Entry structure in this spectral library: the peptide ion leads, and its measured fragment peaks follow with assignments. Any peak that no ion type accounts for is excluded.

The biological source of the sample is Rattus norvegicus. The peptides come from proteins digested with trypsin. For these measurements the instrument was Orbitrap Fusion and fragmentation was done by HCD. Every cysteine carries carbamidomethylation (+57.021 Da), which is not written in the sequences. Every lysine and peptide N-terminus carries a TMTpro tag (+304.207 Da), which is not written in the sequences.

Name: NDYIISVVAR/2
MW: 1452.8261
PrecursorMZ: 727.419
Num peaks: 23
136.076 20 imm. Y
158.092 13 y1-17
175.119 64 y1
229.129 13 y2-17
246.156 16 y2
305.214 32 cleaved tag
345.224 13 y3
419.256 11 b1
444.292 7 y4
531.325 12 y5
534.284 58 b2
644.408 9 y6
697.346 51 b3
718.417 9 parent-18^2
718.906 15 parent-17^2
757.493 12 y7
810.430 47 b4
920.555 100 y8
923.514 14 b5
992.536 15 b6-18
1010.545 14 b6
1035.582 12 y9
1109.615 8 b7
Confidence in the match: firm, 99%

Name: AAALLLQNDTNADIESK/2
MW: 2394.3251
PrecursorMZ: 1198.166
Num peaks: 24
305.214 29 cleaved tag
348.256 24 a1
376.251 37 b1
447.289 51 b2
451.320 36 y1
490.331 6 a3
518.325 93 b3
538.351 36 y2
603.415 13 a4
631.409 100 b4
649.383 7 y3-18
667.394 33 y3
744.493 66 b5
780.477 26 y4
857.577 33 b6
895.504 15 y5
966.541 15 y6
985.636 13 b7
1080.584 10 y7
1181.630 13 y8
1214.701 6 b9
1410.700 8 y10
1429.795 7 b11
1538.764 6 y11
Confidence in the match: firm, 99%